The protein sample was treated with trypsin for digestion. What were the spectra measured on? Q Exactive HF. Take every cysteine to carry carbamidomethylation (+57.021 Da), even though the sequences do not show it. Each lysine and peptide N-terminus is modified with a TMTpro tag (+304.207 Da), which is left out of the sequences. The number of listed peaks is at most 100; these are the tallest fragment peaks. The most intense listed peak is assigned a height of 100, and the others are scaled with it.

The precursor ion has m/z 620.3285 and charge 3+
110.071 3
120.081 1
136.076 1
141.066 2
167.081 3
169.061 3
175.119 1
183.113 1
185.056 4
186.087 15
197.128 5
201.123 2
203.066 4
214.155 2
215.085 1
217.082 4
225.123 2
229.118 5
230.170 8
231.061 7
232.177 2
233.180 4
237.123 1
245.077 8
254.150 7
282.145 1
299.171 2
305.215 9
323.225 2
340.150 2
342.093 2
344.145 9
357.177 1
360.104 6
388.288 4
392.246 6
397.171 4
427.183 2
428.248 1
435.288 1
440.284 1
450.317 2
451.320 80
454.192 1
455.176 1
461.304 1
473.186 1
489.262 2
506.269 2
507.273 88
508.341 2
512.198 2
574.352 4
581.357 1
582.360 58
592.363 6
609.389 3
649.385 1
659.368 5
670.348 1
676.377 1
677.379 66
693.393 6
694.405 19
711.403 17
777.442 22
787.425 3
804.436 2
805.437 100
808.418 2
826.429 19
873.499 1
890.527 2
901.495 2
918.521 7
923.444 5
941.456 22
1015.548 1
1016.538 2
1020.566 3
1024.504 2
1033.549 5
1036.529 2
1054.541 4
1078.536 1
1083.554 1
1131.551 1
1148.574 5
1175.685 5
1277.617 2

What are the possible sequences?
1. SDLGQLDDEMK (99%)

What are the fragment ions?
805.437: b5
507.273: b2
451.320: y1
677.379: b4
582.360: y2
941.456: y5
777.442: a5
826.429: y4
711.403: y3
186.087: int. GQ
344.145: int. LDD
305.215: intact tag
245.077: int. DE
918.521: b6
231.061: int. DD
693.393: y3-H2O
392.246: b1
592.363: a3
360.104: int. DDE
1033.549: b7
229.118: int. DL
1148.574: b8
659.368: b4-H2O
923.444: y5-H2O
1054.541: y6
217.082: int. DE-CO
203.066: int. DD-CO
787.425: b5-H2O
201.123: int. DL-CO
342.093: int. DDE-H2O
1277.617: b9
808.418: y4-H2O
299.171: int. LGQ
890.527: a6
489.262: b2-H2O
1036.529: y6-H2O
901.495: b6-NH3
357.177: int. QLD
473.186: int. LDDE
649.385: a4
1131.551: b8-NH3

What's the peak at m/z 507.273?
m/z 507.273 corresponds to b2, i.e. the first 2 residues (SD), charge 1+.

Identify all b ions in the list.
b1, b2, b4, b5, b6, b7, b8 and b9.

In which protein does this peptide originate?
Microtubule-actin cross-linking factor 1 (Macf1, D3ZHV2), residues 2669 to 2679.

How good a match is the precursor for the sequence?
Referenced to the computed m/z of 620.3286, the error is -0.1 ppm.